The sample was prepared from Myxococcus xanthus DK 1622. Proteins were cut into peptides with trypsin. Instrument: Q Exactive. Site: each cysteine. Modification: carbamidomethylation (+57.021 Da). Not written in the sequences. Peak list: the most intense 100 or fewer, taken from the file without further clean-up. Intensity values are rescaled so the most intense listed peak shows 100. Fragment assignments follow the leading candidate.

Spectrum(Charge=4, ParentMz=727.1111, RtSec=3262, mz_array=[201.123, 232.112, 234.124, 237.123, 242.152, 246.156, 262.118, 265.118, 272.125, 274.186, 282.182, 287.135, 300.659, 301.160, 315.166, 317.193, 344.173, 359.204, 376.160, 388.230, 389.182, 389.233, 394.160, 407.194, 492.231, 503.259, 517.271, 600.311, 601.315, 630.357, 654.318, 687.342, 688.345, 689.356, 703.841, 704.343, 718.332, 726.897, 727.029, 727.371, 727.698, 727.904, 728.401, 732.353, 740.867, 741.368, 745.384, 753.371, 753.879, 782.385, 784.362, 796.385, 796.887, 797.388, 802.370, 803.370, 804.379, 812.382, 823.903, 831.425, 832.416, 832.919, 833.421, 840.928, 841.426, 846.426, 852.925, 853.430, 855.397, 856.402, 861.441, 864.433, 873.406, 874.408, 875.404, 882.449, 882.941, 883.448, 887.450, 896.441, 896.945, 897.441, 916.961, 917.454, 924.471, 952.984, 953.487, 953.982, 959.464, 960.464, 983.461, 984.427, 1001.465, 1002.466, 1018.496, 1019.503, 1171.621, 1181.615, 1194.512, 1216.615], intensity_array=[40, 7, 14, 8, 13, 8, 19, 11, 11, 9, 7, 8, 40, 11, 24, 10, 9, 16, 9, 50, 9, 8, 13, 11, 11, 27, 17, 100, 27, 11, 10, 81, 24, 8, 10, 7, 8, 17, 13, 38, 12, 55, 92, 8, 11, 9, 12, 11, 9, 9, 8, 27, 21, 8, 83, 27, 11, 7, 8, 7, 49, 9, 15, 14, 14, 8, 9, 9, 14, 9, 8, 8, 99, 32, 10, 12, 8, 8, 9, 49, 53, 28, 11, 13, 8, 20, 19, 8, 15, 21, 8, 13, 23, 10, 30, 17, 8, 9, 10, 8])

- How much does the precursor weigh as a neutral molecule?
  Multiplying (m/z − 1.00728) by 4 gives a neutral mass of 2904.415 Da.

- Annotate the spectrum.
  246.16: y2 +AR
317.19: y3 +A
388.23: y4 +A
503.26: y5 +D
600.31: y6 +P
300.66: y6²⁺
687.34: y7 +S
344.17: y7²⁺
802.37: y8 +D
873.41: y9 +A
1001.47: y10 +Q
864.43: y25³⁺
201.12: b2 +TV
315.17: b3 +N
703.84: b13²⁺
753.37: b14²⁺ +V
832.42: b16²⁺ +TG
896.44: b17²⁺ +Q
952.98: b18²⁺ +L
784.36: y8-H2O
855.40: y9-H2O
983.46: y10-H2O
492.23: y10-H2O²⁺
823.90: b16-NH3²⁺
234.12: internal-NF-CO
242.15: internal-QL
262.12: internal-NF
287.14: internal-TGQ
376.16: internal-NFN
301.16: y6²⁺ iso1
389.23: y4 iso1
601.32: y6 iso1
688.35: y7 iso1
704.34: b13²⁺ iso1
753.88: b14²⁺ iso1
803.37: y8 iso1
804.38: y8 iso2
832.92: b16²⁺ iso1
833.42: b16²⁺ iso2
856.40: y9-H2O iso1
874.41: y9 iso1
875.40: y9 iso2
896.95: b17²⁺ iso1
897.44: b17²⁺ iso2
953.49: b18²⁺ iso1
953.98: b18²⁺ iso2
1002.47: y10 iso1

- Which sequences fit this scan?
  TVNFNLEGASHHVVTGQLQADSPDAAAR
Match probability: 0.99
Another precursor seems to contribute: VDGYWSDLGTPSR/2 at m/z 726.84, with b3 272.13, y3 359.20, y5 517.27, y6 630.36, y7 745.38, y9 1018.50